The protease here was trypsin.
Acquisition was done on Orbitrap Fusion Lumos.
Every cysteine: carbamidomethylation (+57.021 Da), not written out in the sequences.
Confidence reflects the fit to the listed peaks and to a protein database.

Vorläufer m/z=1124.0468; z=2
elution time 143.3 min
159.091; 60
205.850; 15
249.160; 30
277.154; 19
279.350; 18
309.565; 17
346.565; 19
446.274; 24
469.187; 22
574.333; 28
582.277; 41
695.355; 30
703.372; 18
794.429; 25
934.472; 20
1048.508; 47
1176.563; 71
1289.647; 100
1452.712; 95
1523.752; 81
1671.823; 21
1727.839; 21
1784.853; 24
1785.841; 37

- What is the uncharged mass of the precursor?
  Evaluating 2 × (m/z − 1.00728) gives 2246.079 Da.

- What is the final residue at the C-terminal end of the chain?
  R = arginine.

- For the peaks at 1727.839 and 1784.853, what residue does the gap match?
  They sit 57.014 apart, and that matches glycine (G) (residue mass 57.021).

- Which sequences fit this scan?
  YIWGGFAYLQDMVEQGITR 0.99

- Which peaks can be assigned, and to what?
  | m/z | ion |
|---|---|
| 159.09 | imm. W |
| 249.16 | a2 |
| 277.15 | b2 |
| 446.27 | y4 |
| 574.33 | y5 |
| 703.37 | y6 |
| 1048.51 | y9 |
| 1176.56 | y10 |
| 1289.65 | y11 |
| 1452.71 | y12 |
| 1523.75 | y13 |
| 1727.84 | y15 |
| 1784.85 | y16 |

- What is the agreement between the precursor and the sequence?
  The calculated m/z is 1124.0488, so the error is -1.8 ppm.

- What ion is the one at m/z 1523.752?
  Identity of m/z 1523.752: y13 - the last 13 residues (AYLQDMVEQGITR), charge 1+.

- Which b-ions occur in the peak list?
  b2.

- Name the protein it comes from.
  Retinal-specific phospholipid-transporting ATPase ABCA4 (ABCA4, P78363), residues 603 to 621.